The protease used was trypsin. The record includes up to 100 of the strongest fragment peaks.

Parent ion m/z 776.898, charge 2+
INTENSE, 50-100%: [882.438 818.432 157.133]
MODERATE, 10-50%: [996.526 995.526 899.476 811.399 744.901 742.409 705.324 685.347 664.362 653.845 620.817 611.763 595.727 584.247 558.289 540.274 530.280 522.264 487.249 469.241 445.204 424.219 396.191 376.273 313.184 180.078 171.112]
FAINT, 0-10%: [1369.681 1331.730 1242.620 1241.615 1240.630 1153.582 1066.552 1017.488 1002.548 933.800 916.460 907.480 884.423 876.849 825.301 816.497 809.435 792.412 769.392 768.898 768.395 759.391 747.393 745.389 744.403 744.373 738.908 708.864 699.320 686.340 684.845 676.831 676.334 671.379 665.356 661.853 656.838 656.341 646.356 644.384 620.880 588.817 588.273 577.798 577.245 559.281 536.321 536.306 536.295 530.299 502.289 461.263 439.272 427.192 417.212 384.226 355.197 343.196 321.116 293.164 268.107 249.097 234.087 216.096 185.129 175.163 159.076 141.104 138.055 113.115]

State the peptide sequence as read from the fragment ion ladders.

Given a precursor m/z of 776.898 and a charge of 2+, the neutral mass equals 1551.781 Da.

y ions in order from the C-terminus, measured from water plus a proton (19.018):
y1 376.273: +357.255 = K(+229.16)
y2 536.306: +160.033 = C(+57.02)
y3 664.362: +128.056 = Q
y4 811.399: +147.037 = M(+15.99)
y5 882.438: +71.039 = A
y6 995.526: +113.088 = L/I
y7 1066.552: +71.026 = A
y8 1153.582: +87.030 = S
y9 1240.630: +87.048 = S
From the final y ion to the whole peptide (MH+): 312.16 = residues left unassigned

Here is the b series, read from the N-terminus and starting from a proton (1.007):
b2 185.129: +184.122 = a mass that would fit A + L/I
b? 313.184: +128.055 = a mass that would fit Q, or A + G
b? 487.249: +174.065 = maybe S + S
b? 558.289: +71.040 = A
b? 671.379: +113.090 = L/I
b? 742.409: +71.030 = A
b? 1017.488: +275.079 = a mass that would fit M(+15.99) + Q
End of the b ladder to MH+ - H2O: 517.29 = a mass that would fit C(+57.02) + K(+229.16)

These steps get as far as [184.122][128.055]SSALAM[Oxidation]QC[Carbamidomethyl]K[TMT6plex], leaving the gaps open. Any L could be I.

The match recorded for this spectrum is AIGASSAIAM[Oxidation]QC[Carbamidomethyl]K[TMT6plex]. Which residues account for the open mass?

184.122: AI, 184.121 by calculation
128.055: GA, 128.059 by calculation
The peptide's calculated mass is 1551.795 Da.

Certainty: near certain
Peak labels: {"157.133": "a2", "882.438": "y5", "376.273": "y1", "664.362": "y3", "811.399": "y4", "744.901": "precursor-CH4SO^2", "995.526": "y6", "540.274": "b7-H2O", "487.249": "b6", "469.241": "b6-H2O", "558.289": "b7", "742.409": "b9", "313.184": "b4", "620.817": "y9^2", "684.845": "y11^2", "676.831": "y11-NH3^2 isotope", "1066.552": "y7", "656.838": "y10^2 isotope", "768.898": "precursor-NH3^2 isotope", "1240.630": "y9", "1153.582": "y8", "588.817": "y9-CH4SO^2", "646.356": "y3-H2O", "656.341": "y10^2", "671.379": "b8", "1017.488": "b11", "676.334": "y11-NH3^2", "536.306": "y2", "768.395": "precursor-NH3^2", "216.096": "internal-GAS", "343.196": "internal-SAIA", "185.129": "b2"}